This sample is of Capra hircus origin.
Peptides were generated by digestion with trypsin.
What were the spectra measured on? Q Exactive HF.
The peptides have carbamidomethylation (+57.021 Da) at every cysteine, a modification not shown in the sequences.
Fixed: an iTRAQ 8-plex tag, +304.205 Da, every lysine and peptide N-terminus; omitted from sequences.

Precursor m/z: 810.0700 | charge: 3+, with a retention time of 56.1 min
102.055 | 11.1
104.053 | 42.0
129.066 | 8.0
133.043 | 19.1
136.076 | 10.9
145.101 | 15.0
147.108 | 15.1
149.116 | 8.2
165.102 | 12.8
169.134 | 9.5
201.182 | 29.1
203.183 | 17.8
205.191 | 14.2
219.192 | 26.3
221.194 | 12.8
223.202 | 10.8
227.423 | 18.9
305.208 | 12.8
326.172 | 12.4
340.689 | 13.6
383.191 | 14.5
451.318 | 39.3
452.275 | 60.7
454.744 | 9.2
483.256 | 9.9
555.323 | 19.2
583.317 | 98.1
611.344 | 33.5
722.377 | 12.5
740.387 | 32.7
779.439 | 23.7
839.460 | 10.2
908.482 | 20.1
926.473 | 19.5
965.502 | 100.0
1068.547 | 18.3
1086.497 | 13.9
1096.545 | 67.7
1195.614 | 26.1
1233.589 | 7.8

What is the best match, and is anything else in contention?
FMPVEGMVFCSVECK, 99%

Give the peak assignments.
451.32 (y1), 611.34 (y2), 740.39 (y3), 839.46 (y4), 1233.59 (y7), 452.28 (b1), 583.32 (b2), 779.44 (b4), 908.48 (b5), 965.50 (b6), 1096.55 (b7), 1195.61 (b8), 722.38 (y3-H2O), 454.74 (y5-H2O^2), 555.32 (a2), 1068.55 (a7), 326.17 (PVE internal), 383.19 (PVEG internal), 102.06 (imm(E)), 104.05 (imm(M)), 133.04 (imm(C(cam)))

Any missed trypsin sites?
Count: 0.